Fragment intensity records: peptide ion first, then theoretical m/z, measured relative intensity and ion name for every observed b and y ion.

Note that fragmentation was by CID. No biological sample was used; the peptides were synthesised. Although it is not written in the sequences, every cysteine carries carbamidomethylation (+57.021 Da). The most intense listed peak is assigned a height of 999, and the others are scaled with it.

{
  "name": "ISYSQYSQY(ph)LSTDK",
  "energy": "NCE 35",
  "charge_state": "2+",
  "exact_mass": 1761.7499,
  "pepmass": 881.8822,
  "MZ": [262.140,363.187,364.187,450.219,451.219,467.700,511.216,563.304,579.277,592.747,742.341,781.824,806.333,825.340,829.373,934.392,957.431,1021.424,1184.487,1200.461,1312.546,1313.545,1399.578,1400.577,1501.625,1562.641,1616.652],
  "intensity": [30,90,30,280,80,10,10,190,130,30,170,769,290,210,70,100,50,999,769,130,50,230,270,250,10,20,60],
  "annotation": ["y2","y3","b3","y4","b4","y7^2","y8^2","y5","b5","y9^2","b6","y12^2","y6","y13^2","b7","y7","b8","y8","y9","b9","y10","b10","y11","b11","b12","y12","b13"]
}

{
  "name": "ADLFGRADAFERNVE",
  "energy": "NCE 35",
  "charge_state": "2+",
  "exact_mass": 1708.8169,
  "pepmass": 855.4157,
  "MZ": [504.245,517.273,632.307,646.315,660.346,675.333,705.842,731.383,732.355,762.384,781.889,793.384,846.410,864.421,917.448,979.448,1050.485,1064.516,1193.559],
  "intensity": [10,80,20,20,120,70,20,20,100,999,80,20,260,310,20,40,70,30,80],
  "annotation": ["b5","y4","y11^2","y5","b6","b12^2","y12^2","b7","b13^2","y13^2","b14^2","y6","b8","y7","b9","y8","y9","b10","b11"]
}

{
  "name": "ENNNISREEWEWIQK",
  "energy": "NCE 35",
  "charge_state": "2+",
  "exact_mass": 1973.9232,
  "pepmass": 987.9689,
  "MZ": [388.255,414.702,472.179,509.753,543.744,574.335,585.263,652.325,672.295,695.841,701.305,703.377,752.383,794.345,809.405,828.396,850.887,866.426,889.457,914.916,923.448,957.438,1018.499,1086.481,1147.542,1272.560,1303.643,1390.675,1401.603,1503.759,1587.682,1700.766,1828.825],
  "intensity": [156,12,36,24,12,554,36,24,36,24,72,156,24,313,48,144,180,84,301,156,349,325,84,433,96,433,36,96,999,12,337,674,96],
  "annotation": ["y3","b7^2","b4","y7^2","b9^2","y4","b5","y9^2","b6","y10^2","b11^2","y5","y11^2","b12^2","y12^2","b7","b13^2","y13^2","y6","b14^2","y14^2","b8","y7","b9","y8","b10","y9","y10","b11","y11","b12","b13","b14"]
}

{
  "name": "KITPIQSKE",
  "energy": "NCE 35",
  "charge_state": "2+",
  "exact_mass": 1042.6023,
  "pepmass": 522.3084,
  "MZ": [148.060,242.186,276.155,341.218,343.234,351.195,363.187,384.734,401.719,440.287,448.782,458.261,491.246,553.371,604.330,681.429,701.383,768.461,802.430,896.556,915.515],
  "intensity": [20,70,30,30,180,20,80,30,30,220,999,130,110,60,20,240,569,120,589,270,280],
  "annotation": ["y1","b2","y2","b6^2","b3","y6^2","y3","b7^2","y7^2","b4","b8^2","y8^2","y4","b5","y5","b6","y6","b7","y7","b8","y8"]
}

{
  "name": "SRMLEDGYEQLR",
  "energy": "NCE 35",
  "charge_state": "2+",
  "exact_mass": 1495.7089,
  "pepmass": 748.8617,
  "MZ": [244.140,375.181,416.262,488.265,545.304,617.308,661.806,705.346,708.367,732.334,765.389,789.356,880.416,952.419,1009.458,1081.462,1122.543,1209.521,1253.583,1322.604],
  "intensity": [20,10,100,30,30,130,20,20,20,959,999,20,200,60,90,150,80,70,120,70],
  "annotation": ["b2","b3","y3","b4","y4","b5","b11^2","y11^2","y5","b6","y6","b7","y7","b8","y8","b9","y9","b10","y10","b11"]
}

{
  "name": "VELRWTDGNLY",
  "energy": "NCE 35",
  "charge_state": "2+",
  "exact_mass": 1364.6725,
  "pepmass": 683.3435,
  "MZ": [229.118,295.165,466.230,479.243,498.303,536.265,569.288,581.257,592.807,785.430,868.384,900.457,957.479,1024.485,1071.522,1137.569,1184.606],
  "intensity": [20,60,20,10,70,210,40,30,999,90,30,60,20,20,150,40,50],
  "annotation": ["b2","y2","y4","b8^2","b4","b9^2","y9^2","y5","b10^2","b6","y7","b7","b8","y8","b9","y9","b10"]
}

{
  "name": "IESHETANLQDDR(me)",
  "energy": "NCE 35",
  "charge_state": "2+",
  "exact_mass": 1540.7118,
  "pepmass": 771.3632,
  "MZ": [243.134,304.162,384.680,419.188,467.225,498.243,547.247,596.267,606.784,650.300,660.331,697.315,714.821,774.374,845.411,882.395,946.459,995.479,1075.501,1123.538,1212.560,1238.565,1299.592,1353.592],
  "intensity": [10,280,10,100,90,10,130,350,380,999,160,170,100,30,330,90,839,130,589,70,30,390,60,140],
  "annotation": ["b2","y2","b7^2","y3","b4","b9^2","y4","b5","y10^2","y11^2","y5","b6","y12^2","y6","y7","b8","y8","b9","y9","b10","y10","b11","y11","b12"]
}

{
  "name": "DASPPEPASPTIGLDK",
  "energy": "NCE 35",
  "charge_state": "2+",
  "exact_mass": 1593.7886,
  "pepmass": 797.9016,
  "MZ": [432.245,597.251,646.377,661.354,704.870,743.430,830.462,852.373,998.552,1163.558,1224.647],
  "intensity": [20,30,30,999,130,30,20,20,120,20,30],
  "annotation": ["y4","b6","y6","y13^2","y14^2","y7","y8","b9","y10","b12","y12"]
}

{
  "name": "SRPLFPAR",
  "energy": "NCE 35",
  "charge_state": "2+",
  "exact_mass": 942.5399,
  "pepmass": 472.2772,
  "MZ": [175.119,227.642,244.140,343.209,349.703,350.711,428.761,454.277,490.277,601.346,603.361,700.414,769.436],
  "intensity": [120,20,230,70,10,150,20,40,80,170,20,999,230],
  "annotation": ["y1","b4^2","b2","y3","b6^2","y6^2","y7^2","b4","y4","b5","y5","y6","b7"]
}

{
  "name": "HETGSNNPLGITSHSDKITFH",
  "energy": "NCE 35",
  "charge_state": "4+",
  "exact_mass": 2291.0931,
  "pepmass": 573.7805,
  "MZ": [267.109,370.652,404.193,419.178,425.178,448.230,475.720,492.749,504.231,512.210,517.277,518.275,536.265,556.290,560.773,586.788,626.253,643.330,663.992,671.841,676.004,713.015,719.019,723.342,728.383,740.296,776.910,824.372,833.931],
  "intensity": [20,90,10,100,20,10,30,10,30,40,20,579,30,50,40,70,80,120,10,999,50,60,20,100,220,260,430,10,20],
  "annotation": ["b2","b7^2","y3","b8^2","b4","y12^3","b9^2","y8^2","b10^2","b5","y4","y14^3","y9^2","y15^3","b11^2","y10^2","b6","y11^2","b19^3","y12^2","y19^3","b20^3","y20^3","b14^2","y13^2","b7","y14^2","b16^2","y15^2"]
}

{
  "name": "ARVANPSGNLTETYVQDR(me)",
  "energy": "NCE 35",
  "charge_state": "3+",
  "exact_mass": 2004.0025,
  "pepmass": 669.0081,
  "MZ": [304.162,305.177,327.214,347.680,348.693,377.204,398.251,432.220,434.225,462.725,490.767,512.294,513.249,531.289,541.291,569.791,605.812,609.347,626.812,655.323,656.336,694.352,696.379,737.868,747.365,753.400,787.402,795.400,804.387,851.431,867.443,889.439,908.945,924.442,980.527,1025.490,1081.575,1138.574,1210.617,1309.638,1311.665],
  "intensity": [120,10,30,20,30,70,90,470,120,50,969,210,250,999,669,110,440,20,40,50,989,559,80,649,150,60,360,569,20,330,170,20,140,430,180,519,70,30,40,10,10],
  "annotation": ["y2","b6^2","b3","y5^2","b7^2","b8^2","b4","y3","b9^2","y7^2","b10^2","b5","y8^2","y4","b11^2","y9^2","b12^2","b6","y10^2","y11^2","b13^2","y5","b7","b14^2","y13^2","b8","b15^2","y6","y14^2","b16^2","b9","y16^2","b17^2","y7","b10","y8","b11","y9","b12","y11","b13"]
}